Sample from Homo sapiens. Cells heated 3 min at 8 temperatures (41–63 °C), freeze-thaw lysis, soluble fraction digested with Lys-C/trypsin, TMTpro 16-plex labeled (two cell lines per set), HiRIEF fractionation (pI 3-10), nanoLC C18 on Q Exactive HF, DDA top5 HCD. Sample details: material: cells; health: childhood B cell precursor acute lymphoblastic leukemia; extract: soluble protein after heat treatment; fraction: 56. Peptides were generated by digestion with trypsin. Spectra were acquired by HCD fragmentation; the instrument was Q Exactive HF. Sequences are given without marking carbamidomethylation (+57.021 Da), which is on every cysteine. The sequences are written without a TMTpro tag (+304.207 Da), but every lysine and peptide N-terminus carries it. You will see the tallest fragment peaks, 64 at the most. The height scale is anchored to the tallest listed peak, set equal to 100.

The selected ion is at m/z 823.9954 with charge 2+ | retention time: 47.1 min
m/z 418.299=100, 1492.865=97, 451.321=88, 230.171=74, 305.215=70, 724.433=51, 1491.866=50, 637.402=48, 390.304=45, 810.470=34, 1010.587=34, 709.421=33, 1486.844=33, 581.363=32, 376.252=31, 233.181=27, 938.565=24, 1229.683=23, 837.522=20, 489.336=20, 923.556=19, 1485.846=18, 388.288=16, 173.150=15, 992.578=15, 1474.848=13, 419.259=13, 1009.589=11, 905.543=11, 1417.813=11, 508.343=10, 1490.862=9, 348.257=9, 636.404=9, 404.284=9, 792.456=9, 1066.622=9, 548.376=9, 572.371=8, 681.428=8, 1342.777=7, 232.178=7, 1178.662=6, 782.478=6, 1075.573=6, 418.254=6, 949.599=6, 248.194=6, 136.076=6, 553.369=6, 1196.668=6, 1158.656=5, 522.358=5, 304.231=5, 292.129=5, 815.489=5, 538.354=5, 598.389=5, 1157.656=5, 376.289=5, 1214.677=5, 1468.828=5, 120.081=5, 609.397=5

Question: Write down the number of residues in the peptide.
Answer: The peptide has 8 residues.

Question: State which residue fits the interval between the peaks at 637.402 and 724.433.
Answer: For a gap of 87.031, the match is serine (S), with residue mass 87.032.

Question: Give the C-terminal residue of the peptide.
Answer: Lysine (K)

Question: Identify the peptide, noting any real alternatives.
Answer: IYQTLSWK, 99%

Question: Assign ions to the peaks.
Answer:
  136.076 immonium Y
  292.129 int. YQ
  305.215 whole tag
  390.304 a1
  418.299 b1
  419.259 y4(2+)
  451.321 y1
  553.369 a2
  581.363 b2
  637.402 y2
  681.428 a3
  709.421 b3
  724.433 y3
  782.478 a4
  792.456 b4-18
  810.470 b4
  837.522 y4
  905.543 b5-18
  923.556 b5
  938.565 y5
  992.578 b6-18
  1010.587 b6
  1066.622 y6
  1178.662 b7-18
  1196.668 b7
  1229.683 y7

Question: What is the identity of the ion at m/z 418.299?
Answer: m/z 418.299 corresponds to b1, i.e. the first residue (I), charge 1+.